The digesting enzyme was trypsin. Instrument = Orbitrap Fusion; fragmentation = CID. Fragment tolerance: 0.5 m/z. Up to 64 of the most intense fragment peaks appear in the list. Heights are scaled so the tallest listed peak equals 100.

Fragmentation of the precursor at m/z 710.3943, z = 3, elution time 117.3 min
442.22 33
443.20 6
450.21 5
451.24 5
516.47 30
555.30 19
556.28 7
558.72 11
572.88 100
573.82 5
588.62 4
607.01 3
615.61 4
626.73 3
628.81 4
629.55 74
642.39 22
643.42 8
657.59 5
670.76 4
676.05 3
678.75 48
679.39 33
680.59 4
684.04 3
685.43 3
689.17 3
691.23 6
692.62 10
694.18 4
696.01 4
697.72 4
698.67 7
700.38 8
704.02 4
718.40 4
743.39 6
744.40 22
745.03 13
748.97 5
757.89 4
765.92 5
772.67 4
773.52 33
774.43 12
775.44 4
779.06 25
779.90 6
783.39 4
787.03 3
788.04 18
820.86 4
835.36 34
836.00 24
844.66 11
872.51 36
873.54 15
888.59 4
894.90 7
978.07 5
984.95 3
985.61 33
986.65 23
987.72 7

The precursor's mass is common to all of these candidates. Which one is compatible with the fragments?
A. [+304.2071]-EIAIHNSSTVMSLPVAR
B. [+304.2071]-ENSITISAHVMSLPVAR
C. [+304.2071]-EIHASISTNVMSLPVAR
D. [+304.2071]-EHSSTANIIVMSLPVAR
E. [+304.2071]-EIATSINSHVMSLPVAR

The answer is D.

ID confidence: 99%
Fragment assignments: 442.22 y4 | 443.20 y4 iso1 | 516.47 b7++ | 555.30 y5 | 556.28 y5 iso1 | 572.88 b8++ | 629.55 b9++ | 642.39 y6 or y12++ | 678.75 b10++ | 744.40 b11++ | 773.52 y7 | 774.43 y7 iso1 | 779.06 b12-H2O++ | 788.04 b12++ | 844.66 b13++ | 872.51 y8 | 873.54 y8 iso1 | 985.61 y9 | 986.65 y9 iso1